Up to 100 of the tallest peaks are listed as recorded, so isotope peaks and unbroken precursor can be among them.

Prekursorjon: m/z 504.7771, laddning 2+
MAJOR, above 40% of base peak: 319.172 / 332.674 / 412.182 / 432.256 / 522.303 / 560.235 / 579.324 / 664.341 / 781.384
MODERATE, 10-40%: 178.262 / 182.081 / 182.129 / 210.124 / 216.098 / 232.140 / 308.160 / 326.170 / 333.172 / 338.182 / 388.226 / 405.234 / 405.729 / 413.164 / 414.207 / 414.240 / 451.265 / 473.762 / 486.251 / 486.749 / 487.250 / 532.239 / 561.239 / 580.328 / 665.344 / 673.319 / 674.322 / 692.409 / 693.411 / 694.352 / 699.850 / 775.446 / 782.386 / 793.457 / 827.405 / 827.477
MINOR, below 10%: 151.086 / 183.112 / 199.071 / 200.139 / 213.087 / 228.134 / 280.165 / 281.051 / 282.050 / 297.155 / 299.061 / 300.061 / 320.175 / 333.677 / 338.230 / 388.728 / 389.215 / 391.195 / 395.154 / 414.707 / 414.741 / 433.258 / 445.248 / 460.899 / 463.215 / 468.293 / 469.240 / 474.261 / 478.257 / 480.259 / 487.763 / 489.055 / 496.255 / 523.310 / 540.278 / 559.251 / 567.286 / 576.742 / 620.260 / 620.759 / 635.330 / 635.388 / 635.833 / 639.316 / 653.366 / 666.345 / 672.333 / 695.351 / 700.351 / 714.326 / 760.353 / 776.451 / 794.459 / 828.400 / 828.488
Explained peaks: 182.08 [y1+ +Y], 338.18 [y2+ +R], 451.27 [y3+ +L], 522.30 [y4+ +A], 635.39 [y5+ +L], 692.41 [y6+ +G], 793.46 [y7+ +T], 216.10 [b2+ +TN], 487.25 [b5+ +TGL], 827.48 [b8+ +ALR], 414.24 [b8++], 433.26 [y3-H2O+], 775.45 [y7-H2O+], 388.23 [y7-H2O++], 445.25 [y8-H2O++], 199.07 [b2-NH3+], 469.24 [b5-H2O+], 540.28 [b6-H2O+], 653.37 [b7-H2O+], 405.23 [b8-H2O++], 405.73 [b8-NH3++], 388.73 [y7-H2O++ M+1], 414.74 [b8++ M+1], 523.31 [y4+ M+1], 693.41 [y6+ M+1], 776.45 [y7-H2O+ M+1], 794.46 [y7+ M+1], 828.49 [b8+ M+1]
Leading candidate: TNTGLALRY
Est. probability: 0.99
Modified residues: none
Chemical formula: C44H73N13O14
Calculated monoisotopic mass: 1007.5400 Da
Mass error: -0.3 ppm
Share of listed intensity explained: 25%
Bond coverage: 7 of 8
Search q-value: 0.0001
Precursor neutral mass: 1007.540 Da
Order not shown by the fragments: T1-N2

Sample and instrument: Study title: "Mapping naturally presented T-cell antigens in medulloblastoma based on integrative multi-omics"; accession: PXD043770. The sample under study is from Homo sapiens. Experimental condition: material: brain tumor tissue; clinical group: medulloblastoma; extract: HLA class I immunoprecipitation (W6/32). Protease treatment was omitted before the peptides were measured. The peptide ions were fragmented by CID; the mass spectrometer was Orbitrap Fusion Lumos.